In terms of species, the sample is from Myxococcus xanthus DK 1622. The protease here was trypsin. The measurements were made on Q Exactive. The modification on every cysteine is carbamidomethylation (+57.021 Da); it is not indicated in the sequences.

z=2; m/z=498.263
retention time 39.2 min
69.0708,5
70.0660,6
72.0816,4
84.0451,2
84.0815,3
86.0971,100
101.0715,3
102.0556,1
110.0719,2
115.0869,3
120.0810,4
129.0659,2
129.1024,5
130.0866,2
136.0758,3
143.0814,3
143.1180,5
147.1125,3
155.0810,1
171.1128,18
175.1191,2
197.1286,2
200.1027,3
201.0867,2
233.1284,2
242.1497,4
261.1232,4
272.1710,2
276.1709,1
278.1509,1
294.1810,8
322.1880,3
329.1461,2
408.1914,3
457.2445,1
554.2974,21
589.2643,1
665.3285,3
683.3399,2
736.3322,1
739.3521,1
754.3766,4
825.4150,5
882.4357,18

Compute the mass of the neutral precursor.
First m/z − 1.00728, then × 2: 994.511 Da.

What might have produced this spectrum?
IGAAEPYFK
Match confidence: confident

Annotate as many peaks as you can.
immonium P at 70.0660; immonium E-H2O at 84.0451; immonium K-NH3 at 84.0815; immonium L/I at 86.0971; int. GA-CO at 101.0715; immonium E at 102.0556; int. AA-CO at 115.0869; immonium F at 120.0810; int. GA at 129.0659; y1-H2O at 129.1024; y1-NH3 at 130.0866; immonium Y at 136.0758; int. AA at 143.0814; a2 at 143.1180; y1 at 147.1125; b2 at 171.1128; int. GAA at 200.1027; int. AE at 201.0867; int. PY-CO at 233.1284; b3 at 242.1497; int. PY at 261.1232; y2-H2O at 276.1709; y2 at 294.1810; int. GAAE at 329.1461; int. PYF at 408.1914; y3 at 457.2445; y4 at 554.2974; y5-H2O at 665.3285; y5 at 683.3399; y6 at 754.3766; y7 at 825.4150; y8 at 882.4357

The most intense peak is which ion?
The m/z 86.0971 peak is immonium L/I, meaning the immonium ion of leucine or isoleucine.

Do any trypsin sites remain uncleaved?
The peptide contains none.